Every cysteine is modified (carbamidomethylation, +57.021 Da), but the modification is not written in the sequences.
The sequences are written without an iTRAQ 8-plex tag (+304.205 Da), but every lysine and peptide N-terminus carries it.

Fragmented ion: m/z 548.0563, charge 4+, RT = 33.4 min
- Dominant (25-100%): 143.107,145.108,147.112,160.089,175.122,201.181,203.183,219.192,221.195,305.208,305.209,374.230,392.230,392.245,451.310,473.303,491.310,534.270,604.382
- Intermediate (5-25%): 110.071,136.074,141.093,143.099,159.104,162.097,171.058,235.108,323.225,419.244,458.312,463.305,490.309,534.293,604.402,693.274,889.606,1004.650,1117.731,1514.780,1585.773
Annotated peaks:
- 451.310: y1 +K
- 1514.780: y9
- 392.245: b1 +S
- 491.310: b2 +V
- 604.402: b3 +L
- 473.303: b2-18
- 136.074: immonium Y
- 305.209: intact tag
Call: SVLADFQQREPYK
Confidence in the match: 90%
Chemical formula: C85[13C]14H157N25[15N]2O28 | Monoisotopic mass: 2188.2102 Da | Bond coverage: 5 of 12 | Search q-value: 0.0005 | Protein match: Cartilage-associated protein (Crtap, Q9CYD3) | Position in protein: 136-148 | Taxon: Mus musculus | Precursor neutral mass: 2188.196 Da | Order taken from the database: D5-Y12

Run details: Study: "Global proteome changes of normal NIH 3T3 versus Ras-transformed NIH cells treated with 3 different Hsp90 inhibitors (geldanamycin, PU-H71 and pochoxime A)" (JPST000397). Taxonomy: Mus musculus. Recorded for this sample: material: cultured fibroblast cells; time: 24 h treatment; medium: DMEM with 10% fetal bovine serum; mixed in run: normal NIH-3T3 and Ras-transformed NIH-3T3 cells treated with vehicle (DMSO), geldanamycin, PU-H71 or pochoxime A. Protein digestion was performed with trypsin. Instrument used: TripleTOF 5600.